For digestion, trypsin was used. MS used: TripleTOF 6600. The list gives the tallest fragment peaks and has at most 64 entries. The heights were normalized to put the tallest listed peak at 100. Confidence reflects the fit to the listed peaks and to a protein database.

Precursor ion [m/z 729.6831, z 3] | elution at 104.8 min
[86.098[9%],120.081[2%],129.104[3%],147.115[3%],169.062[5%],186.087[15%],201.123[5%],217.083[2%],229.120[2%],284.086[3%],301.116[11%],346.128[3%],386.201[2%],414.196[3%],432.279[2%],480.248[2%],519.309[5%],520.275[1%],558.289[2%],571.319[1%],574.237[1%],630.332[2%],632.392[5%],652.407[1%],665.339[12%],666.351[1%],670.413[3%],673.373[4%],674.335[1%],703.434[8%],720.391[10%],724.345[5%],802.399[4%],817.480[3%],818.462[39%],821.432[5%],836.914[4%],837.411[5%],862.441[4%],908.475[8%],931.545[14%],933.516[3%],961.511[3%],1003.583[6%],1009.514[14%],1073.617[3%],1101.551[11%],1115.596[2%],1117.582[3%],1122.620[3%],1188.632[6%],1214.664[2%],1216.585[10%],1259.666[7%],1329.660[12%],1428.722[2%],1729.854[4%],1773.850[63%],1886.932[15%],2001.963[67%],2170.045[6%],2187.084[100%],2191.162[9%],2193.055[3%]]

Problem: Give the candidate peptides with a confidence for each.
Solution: GQDITDEVLDGLEHGQWFK, probability 99%

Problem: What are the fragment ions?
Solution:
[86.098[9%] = Imm-L/I,120.081[2%] = Imm-F,129.104[3%] = y1-H2O,147.115[3%] = y1,169.062[5%] = b2-NH3,186.087[15%] = b2,201.123[5%] = internal DI-CO,217.083[2%] = internal TD,229.120[2%] = internal DI,284.086[3%] = b3-NH3,301.116[11%] = b3,346.128[3%] = internal TDE,386.201[2%] = ?,414.196[3%] = b4,432.279[2%] = ?,480.248[2%] = ?,519.309[5%] = ?,520.275[1%] = ?,558.289[2%] = ?,571.319[1%] = ?,574.237[1%] = ?,630.332[2%] = ?,632.392[5%] = ?,652.407[1%] = ?,665.339[12%] = y5,666.351[1%] = ?,670.413[3%] = ?,673.373[4%] = ?,674.335[1%] = ?,703.434[8%] = ?,720.391[10%] = ?,724.345[5%] = ?,802.399[4%] = y6,817.480[3%] = ?,818.462[39%] = ?,821.432[5%] = ?,836.914[4%] = y14(2+),837.411[5%] = y14(2+) 13C,862.441[4%] = ?,908.475[8%] = ?,931.545[14%] = ?,933.516[3%] = ?,961.511[3%] = ?,1003.583[6%] = ?,1009.514[14%] = ?,1073.617[3%] = ?,1101.551[11%] = y9,1115.596[2%] = ?,1117.582[3%] = ?,1122.620[3%] = ?,1188.632[6%] = ?,1214.664[2%] = ?,1216.585[10%] = y10,1259.666[7%] = ?,1329.660[12%] = y11,1428.722[2%] = y12,1729.854[4%] = ?,1773.850[63%] = y15,1886.932[15%] = y16,2001.963[67%] = y17,2170.045[6%] = ?,2187.084[100%] = ?,2191.162[9%] = ?,2193.055[3%] = ?]

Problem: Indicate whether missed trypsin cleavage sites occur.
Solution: Zero missed sites.